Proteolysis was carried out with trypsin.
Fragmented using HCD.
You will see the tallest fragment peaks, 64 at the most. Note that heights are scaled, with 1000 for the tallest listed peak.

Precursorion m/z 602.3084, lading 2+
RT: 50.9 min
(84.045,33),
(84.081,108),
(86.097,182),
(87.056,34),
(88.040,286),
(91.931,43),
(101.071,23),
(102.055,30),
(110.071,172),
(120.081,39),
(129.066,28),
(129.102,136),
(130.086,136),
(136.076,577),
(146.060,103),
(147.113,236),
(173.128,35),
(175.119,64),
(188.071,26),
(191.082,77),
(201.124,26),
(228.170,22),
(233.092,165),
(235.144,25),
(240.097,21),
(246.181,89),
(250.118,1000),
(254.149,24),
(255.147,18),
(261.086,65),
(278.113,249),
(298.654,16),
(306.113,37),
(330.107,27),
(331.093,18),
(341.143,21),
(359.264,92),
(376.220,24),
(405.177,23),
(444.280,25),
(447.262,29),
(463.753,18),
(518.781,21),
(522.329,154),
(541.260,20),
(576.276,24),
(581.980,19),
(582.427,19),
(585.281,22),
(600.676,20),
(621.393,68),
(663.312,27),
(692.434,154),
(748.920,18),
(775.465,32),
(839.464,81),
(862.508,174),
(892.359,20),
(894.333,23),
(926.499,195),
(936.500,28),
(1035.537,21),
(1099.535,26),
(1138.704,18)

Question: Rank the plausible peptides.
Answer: NYSM[Oxidation]AVYLVK - 0.99

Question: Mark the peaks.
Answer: 147.113: y1; 246.181: y2; 359.264: y3; 522.329: y4; 621.393: y5; 692.434: y6; 839.464: y7; 926.499: y8; 463.753: y8^2; 278.113: b2; 129.102: y1-H2O; 130.086: y1-NH3; 228.170: y2-H2O; 775.465: y7-CH4SO; 261.086: b2-NH3; 87.056: a1; 250.118: a2; 306.113: int. SM[Oxidation]A; 376.220: int. VYL; 405.177: int. SM[Oxidation]AV; 447.262: int. AVYL; 84.081: imm K-NH3; 86.097: imm L/I; 136.076: imm Y